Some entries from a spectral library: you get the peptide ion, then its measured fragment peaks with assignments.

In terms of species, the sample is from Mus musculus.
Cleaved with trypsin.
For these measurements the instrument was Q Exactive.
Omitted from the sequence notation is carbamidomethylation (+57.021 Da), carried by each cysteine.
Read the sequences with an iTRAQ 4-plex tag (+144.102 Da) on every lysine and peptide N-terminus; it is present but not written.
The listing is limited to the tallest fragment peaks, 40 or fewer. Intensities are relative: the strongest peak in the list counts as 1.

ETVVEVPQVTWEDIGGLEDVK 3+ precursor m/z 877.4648
(120.08 : 0.09)
(136.07 : 0.09)
(145.11 : 0.07) cleaved tag
(159.09 : 0.29) imm. W
(175.12 : 0.10)
(183.11 : 0.07) internal TV-H2O
(201.12 : 0.08) internal TV
(226.12 : 0.42) internal PQ
(257.08 : 0.09)
(260.14 : 0.08) internal TW-CO
(274.15 : 0.10) b1
(288.14 : 0.09) internal TW
(291.21 : 0.55) y1
(325.19 : 0.16) internal VPQ
(333.17 : 0.09)
(341.14 : 0.10)
(375.20 : 0.15) b2
(390.19 : 0.12)
(390.28 : 0.45) y2
(408.22 : 0.09)
(426.23 : 0.09) internal PQVT
(430.24 : 0.15)
(446.27 : 0.09) a3
(474.27 : 0.31) b3
(491.24 : 0.07)
(505.31 : 0.12) y3
(573.34 : 0.40) b4
(588.26 : 0.09)
(606.27 : 0.73)
(634.35 : 0.12) y4
(702.38 : 1.00) b5
(707.31 : 0.09)
(735.31 : 0.68)
(778.36 : 0.10)
(801.45 : 0.57) b6
(804.46 : 0.16) y6
(806.35 : 0.65)
(861.48 : 0.30) y7
(974.57 : 0.09) y8
(1089.59 : 0.12) y9
Certainty: firm

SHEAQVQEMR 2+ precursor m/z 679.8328
(110.07 : 0.47) imm. H
(145.11 : 0.22) cleaved tag
(145.11 : 0.10)
(158.09 : 0.21) y1-NH3
(175.12 : 0.60) y1
(200.10 : 0.15) internal AQ
(204.15 : 0.10) a1
(225.10 : 0.21)
(228.13 : 0.11) internal QV
(232.14 : 0.20) b1
(239.11 : 0.11) internal HE-CO
(258.11 : 0.11) internal QE
(267.11 : 0.21) internal HE
(289.13 : 0.18) y2-NH3
(291.21 : 0.15)
(306.16 : 0.74) y2
(311.14 : 0.11) internal EAQ-H2O
(320.14 : 0.11)
(329.14 : 0.14) internal EAQ
(341.21 : 0.09) a2
(349.17 : 0.15) b5²⁺
(354.14 : 0.17)
(369.20 : 0.14) b2
(425.18 : 0.13)
(466.20 : 0.10) internal HEAQ
(498.24 : 0.24) b3
(553.24 : 0.20)
(563.26 : 0.14) y4
(569.28 : 0.25) b4
(662.33 : 0.21) y5
(697.34 : 0.27) b5
(790.39 : 0.20) y6
(796.41 : 0.10) b6
(861.42 : 0.90) y7
(972.46 : 0.10) y8-H2O
(990.47 : 0.57) y8
(1127.53 : 0.32) y9
(1196.55 : 0.12)
(1197.54 : 0.13)
(1214.56 : 1.00)
Certainty: firm

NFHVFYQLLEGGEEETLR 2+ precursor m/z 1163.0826
(110.07 : 0.15) imm. H
(145.11 : 0.12) cleaved tag
(175.12 : 0.33) y1
(209.14 : 0.09) internal HV-CO
(215.14 : 0.04) internal TL
(237.13 : 0.07) internal HV
(247.14 : 0.05) internal VF
(259.09 : 0.05) internal EE
(259.15 : 0.46) b1
(285.13 : 0.11) internal FH
(288.20 : 0.06) y2
(292.13 : 0.07) internal YQ
(355.12 : 0.05)
(373.14 : 0.04) internal EGGE
(378.23 : 0.11) a2
(384.20 : 0.09) internal FHV
(389.25 : 0.14) y3
(406.22 : 0.43) b2
(439.20 : 0.08) internal FYQ
(498.26 : 0.08)
(515.28 : 0.95) a3
(518.29 : 0.09) y4
(543.28 : 1.00) b3
(552.28 : 0.05) internal FYQL
(614.35 : 0.13) a4
(642.35 : 0.37) b4
(647.33 : 0.12) y5
(735.38 : 0.05)
(736.38 : 0.05)
(761.42 : 0.05) a5
(789.42 : 0.15) b5
(890.42 : 0.37) y8
(952.49 : 0.05) b6
(1019.47 : 0.10) y9
(1132.55 : 0.11) y10
(1245.64 : 0.12) y11
(1357.66 : 0.05)
(1373.69 : 0.07) y12
(1536.75 : 0.10) y13
(1683.82 : 0.16) y14
Certainty: firm

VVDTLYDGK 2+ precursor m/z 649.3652
(110.07 : 0.16)
(120.08 : 0.11)
(136.08 : 0.10) imm. Y
(145.11 : 0.63) cleaved tag
(175.12 : 0.16)
(216.18 : 0.14) a1
(228.18 : 0.10)
(244.18 : 0.26) b1
(273.17 : 0.09)
(291.21 : 0.93) y1
(322.19 : 0.10)
(343.25 : 0.09) b2
(348.24 : 1.00) y2
(360.20 : 0.09)
(388.27 : 0.11)
(390.28 : 0.09)
(401.23 : 0.20)
(404.30 : 0.29)
(451.25 : 0.10)
(458.27 : 0.34) b3
(463.26 : 0.23) y3
(507.20 : 0.11)
(519.30 : 0.09)
(520.26 : 0.11)
(520.30 : 0.09)
(541.31 : 0.15) b4-H2O
(547.28 : 0.09)
(548.29 : 0.17)
(559.32 : 0.15) b4
(626.33 : 0.30) y4
(631.39 : 0.11)
(679.34 : 0.31)
(739.41 : 0.09) y5
(790.50 : 0.09)
(825.53 : 0.24)
(840.46 : 0.17) y6
(955.48 : 0.15) y7
(1054.55 : 0.19) y8
(1152.58 : 0.09)
(1153.62 : 0.18)
Certainty: firm